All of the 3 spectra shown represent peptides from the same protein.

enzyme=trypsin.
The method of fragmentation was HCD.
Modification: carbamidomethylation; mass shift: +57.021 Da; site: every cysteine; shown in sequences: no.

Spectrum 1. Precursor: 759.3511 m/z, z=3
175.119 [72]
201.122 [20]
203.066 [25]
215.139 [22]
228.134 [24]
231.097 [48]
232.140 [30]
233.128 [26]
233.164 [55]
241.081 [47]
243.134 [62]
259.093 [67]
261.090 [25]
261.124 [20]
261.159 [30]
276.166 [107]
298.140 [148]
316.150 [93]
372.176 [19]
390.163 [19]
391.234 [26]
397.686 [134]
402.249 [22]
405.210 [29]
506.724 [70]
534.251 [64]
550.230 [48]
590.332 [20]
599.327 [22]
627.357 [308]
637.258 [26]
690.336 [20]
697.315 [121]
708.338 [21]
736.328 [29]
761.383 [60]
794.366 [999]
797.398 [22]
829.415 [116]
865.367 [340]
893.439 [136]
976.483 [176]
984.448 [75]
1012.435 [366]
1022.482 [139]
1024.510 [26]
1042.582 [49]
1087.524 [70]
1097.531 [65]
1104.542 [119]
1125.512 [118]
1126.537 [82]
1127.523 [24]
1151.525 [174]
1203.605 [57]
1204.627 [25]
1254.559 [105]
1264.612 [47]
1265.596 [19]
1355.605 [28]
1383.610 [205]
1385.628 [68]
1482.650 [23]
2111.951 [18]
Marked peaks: 794.366 = y6, 1012.435 = b8, 865.367 = b7, 1383.610 = b11, 1151.525 = y9, 1022.482 = y8, 893.439 = y7, 397.686 = y6^2, 697.315 = y5, 1125.512 = b9, 276.166 = y2, 1254.559 = b10, 984.448 = a8, 175.119 = y1, 506.724 = b8^2, 259.093 = internal-EE, 1097.531 = a9, 534.251 = y4, 243.134 = internal-IE, 233.164 = internal-FI-28, 231.097 = internal-ET, 550.230 = b4, 1264.612 = y10, 241.081 = internal-EE-18, 261.159 = internal-FI, 736.328 = b6, 405.210 = y3, 1355.605 = a11, 637.258 = b5, 233.128 = internal-PY-28, 1482.650 = b12, 215.139 = internal-IE-28, 261.124 = internal-PY, 372.176 = internal-IEE, 390.163 = internal-PYE
Proposed sequence: YRDDSVEFIEEVPYEETR - very strong, 99%
Further peaks fit a co-eluting peptide: DSIVQFSDPQGLGR [z=2] - 203.066 = b2, 232.140 = y2, 316.150 = b3, 402.249 = y4, 627.357 = y6, 829.415 = y8, 976.483 = y9, 1104.542 = y10, 1203.605 = y11

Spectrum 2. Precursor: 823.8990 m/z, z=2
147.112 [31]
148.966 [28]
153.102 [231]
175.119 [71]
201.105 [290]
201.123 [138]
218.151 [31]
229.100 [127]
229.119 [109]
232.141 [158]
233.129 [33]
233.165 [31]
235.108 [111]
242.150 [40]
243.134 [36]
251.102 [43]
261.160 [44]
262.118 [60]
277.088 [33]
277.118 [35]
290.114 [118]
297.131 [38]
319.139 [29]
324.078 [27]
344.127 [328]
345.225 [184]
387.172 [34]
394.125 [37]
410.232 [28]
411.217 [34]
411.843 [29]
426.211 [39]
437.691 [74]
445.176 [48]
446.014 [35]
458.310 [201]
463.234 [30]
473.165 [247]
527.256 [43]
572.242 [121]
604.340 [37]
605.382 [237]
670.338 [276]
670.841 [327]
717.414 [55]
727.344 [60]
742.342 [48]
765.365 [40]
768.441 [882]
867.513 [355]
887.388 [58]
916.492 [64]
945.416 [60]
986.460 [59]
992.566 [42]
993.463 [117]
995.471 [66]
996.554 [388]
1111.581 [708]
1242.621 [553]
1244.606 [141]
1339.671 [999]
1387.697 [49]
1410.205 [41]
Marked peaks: 1339.671 = y11, 768.441 = y6, 1111.581 = y9, 1242.621 = y10, 996.554 = y8, 867.513 = y7, 344.127 = internal-PMD, 670.841 = y11^2 iso1, 201.105 = internal-PM-28, 670.338 = y11^2, 605.382 = y5, 458.310 = y4, 345.225 = y3, 232.141 = y2, 201.123 = internal-EV-28, 229.100 = internal-PM, 572.242 = internal-PMDEV, 290.114 = b3-18, 229.119 = internal-EV, 175.119 = y1, 261.160 = internal-FI, 251.102 = internal-SY, 233.165 = internal-FI-28
Proposed sequence: GSYPMDEVYFILGR - very strong, 99%

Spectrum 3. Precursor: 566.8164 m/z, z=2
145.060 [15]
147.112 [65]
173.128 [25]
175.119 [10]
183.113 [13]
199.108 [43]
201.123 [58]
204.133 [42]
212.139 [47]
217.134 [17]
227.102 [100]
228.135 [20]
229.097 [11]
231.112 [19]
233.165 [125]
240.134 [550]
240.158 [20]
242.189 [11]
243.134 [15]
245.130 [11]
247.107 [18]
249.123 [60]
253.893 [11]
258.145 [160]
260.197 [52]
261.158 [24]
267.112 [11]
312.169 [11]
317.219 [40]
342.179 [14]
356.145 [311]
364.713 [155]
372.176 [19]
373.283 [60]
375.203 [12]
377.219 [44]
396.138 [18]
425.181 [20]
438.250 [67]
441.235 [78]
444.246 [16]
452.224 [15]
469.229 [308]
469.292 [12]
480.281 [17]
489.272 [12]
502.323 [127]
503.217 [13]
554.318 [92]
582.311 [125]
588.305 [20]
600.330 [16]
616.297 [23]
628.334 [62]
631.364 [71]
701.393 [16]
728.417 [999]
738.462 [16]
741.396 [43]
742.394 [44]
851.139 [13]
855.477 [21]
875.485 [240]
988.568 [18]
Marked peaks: 728.417 = y6, 240.134 = b3-18, 356.145 = internal-PEE, 469.229 = internal-PEEL, 875.485 = y7, 258.145 = b3, 364.713 = y6^2, 502.323 = y4, 233.165 = internal-LF-28, 582.311 = internal-PEELL, 227.102 = internal-PE, 631.364 = y5, 438.250 = y7^2, 147.112 = y1, 373.283 = y3, 201.123 = internal-SL, 260.197 = y2, 199.108 = internal-PE-28, 173.128 = internal-SL-28, 261.158 = internal-LF, 372.176 = internal-EEL, 988.568 = y8, 217.134 = internal-FP-28, 145.060 = b2, 243.134 = internal-EL, 183.113 = internal-SL-18, 245.130 = internal-FP
Proposed sequence: GSLFPEELLK - very strong, 99%

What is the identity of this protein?
Lytic murein transglycosylase (B9G79_12350, A0A1Z3NA02, Bdellovibrio bacteriovorus).

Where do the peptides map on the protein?
GSYPMDEVYFILGR (341-354), YRDDSVEFIEEVPYEETR (688-705), GSLFPEELLK (727-736).

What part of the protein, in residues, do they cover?
Coverage: 42 of 739 residues, 6%.